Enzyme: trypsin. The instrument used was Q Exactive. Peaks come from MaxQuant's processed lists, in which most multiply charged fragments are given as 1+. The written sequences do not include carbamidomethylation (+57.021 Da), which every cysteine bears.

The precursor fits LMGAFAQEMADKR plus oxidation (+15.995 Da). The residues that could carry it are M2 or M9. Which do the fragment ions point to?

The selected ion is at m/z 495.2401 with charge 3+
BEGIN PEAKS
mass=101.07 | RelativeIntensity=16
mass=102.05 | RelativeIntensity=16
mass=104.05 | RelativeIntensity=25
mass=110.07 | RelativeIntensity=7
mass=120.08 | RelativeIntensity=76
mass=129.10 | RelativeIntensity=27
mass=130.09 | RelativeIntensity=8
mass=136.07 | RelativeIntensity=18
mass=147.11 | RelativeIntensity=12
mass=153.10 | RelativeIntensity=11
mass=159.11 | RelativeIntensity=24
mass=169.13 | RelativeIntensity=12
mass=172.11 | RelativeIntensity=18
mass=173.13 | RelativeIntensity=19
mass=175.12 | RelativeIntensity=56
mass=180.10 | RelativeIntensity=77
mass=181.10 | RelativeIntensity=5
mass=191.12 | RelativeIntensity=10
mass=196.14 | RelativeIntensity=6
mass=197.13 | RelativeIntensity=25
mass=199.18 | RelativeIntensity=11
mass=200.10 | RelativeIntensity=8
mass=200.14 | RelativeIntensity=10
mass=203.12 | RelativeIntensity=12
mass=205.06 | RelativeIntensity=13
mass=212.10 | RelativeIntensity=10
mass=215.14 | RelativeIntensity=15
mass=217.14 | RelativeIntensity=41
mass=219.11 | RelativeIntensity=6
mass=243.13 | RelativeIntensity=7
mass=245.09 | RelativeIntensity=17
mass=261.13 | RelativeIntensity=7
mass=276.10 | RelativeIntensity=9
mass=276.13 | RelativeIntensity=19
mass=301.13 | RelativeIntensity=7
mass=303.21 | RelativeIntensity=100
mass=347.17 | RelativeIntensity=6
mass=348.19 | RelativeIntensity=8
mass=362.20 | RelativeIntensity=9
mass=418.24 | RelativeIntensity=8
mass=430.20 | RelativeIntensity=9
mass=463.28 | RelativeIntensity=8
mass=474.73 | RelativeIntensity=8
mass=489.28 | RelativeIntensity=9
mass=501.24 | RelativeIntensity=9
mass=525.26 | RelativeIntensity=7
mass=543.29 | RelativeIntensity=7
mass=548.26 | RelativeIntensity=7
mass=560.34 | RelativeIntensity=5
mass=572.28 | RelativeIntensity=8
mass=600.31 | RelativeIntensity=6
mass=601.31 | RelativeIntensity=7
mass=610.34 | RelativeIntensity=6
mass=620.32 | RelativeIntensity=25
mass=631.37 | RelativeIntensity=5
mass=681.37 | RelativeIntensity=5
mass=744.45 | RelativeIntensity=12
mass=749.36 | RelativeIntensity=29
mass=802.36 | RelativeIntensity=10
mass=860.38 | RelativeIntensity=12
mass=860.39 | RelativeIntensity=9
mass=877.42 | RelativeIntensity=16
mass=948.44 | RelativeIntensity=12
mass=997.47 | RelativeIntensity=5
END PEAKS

Modification site M2, peptide LM(ox)GAFAQEMADKR. M2, not M9, is consistent with y5 at 620.32, y6 at 749.36 and y7 at 877.42.

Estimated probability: 0.99
Explained peaks: imm(Q) = 101.07, imm(E) = 102.05, imm(M) = 104.05, imm(F) = 120.08, y1 = 175.12, b2-CH4SO = 197.13, b2 = 261.13, internal M(ox)GA = 276.10, internal GAF = 276.13, y2 = 303.21, internal FAQ = 347.17, y3 = 418.24, y7-H2O++ = 430.20, y8++ = 474.73, y4 = 489.28, b6-CH4SO = 543.29, y9++ = 548.26, y5 = 620.32, y6 = 749.36, y7-NH3 = 860.39, y7 = 877.42, y8 = 948.44